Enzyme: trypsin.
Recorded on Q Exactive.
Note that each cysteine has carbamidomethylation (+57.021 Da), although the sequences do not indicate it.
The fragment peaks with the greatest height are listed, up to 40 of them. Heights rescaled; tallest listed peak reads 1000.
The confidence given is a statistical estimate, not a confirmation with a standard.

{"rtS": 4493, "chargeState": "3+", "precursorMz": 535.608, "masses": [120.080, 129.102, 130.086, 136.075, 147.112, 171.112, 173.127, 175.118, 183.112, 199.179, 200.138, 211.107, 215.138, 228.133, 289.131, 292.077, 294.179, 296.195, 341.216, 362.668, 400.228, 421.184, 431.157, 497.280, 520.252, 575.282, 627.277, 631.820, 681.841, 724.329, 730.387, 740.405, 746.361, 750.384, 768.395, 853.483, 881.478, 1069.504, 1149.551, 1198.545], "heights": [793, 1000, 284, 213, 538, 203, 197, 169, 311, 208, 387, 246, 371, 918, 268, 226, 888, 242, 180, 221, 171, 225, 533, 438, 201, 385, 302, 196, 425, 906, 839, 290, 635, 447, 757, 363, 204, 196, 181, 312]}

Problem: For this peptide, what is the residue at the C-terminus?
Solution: K, lysine.

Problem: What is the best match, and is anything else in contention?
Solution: IEGRPGASLPSMDFK
Est. probability: 99%

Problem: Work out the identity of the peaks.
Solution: 120.08 is immonium F; 129.10 is y1-H2O; 130.09 is y1-NH3; 147.11 is y1; 215.14 is a2; 294.18 is y2; 362.67 is y6 2+; 431.16 is internal PSMD; 575.28 is y11 2+; 627.28 is y5; 681.84 is y13 2+; 724.33 is y6; 740.41 is a8; 746.36 is y14 2+; 750.38 is b8-H2O; 768.40 is b8; 853.48 is a9; 881.48 is b9; 1149.55 is y11
Looks chimeric with: LNIIMCKPIVCNK (3+), giving 228.13 is b2; 341.22 is b3; 421.18 is y3; 520.25 is y4; 730.39 is y6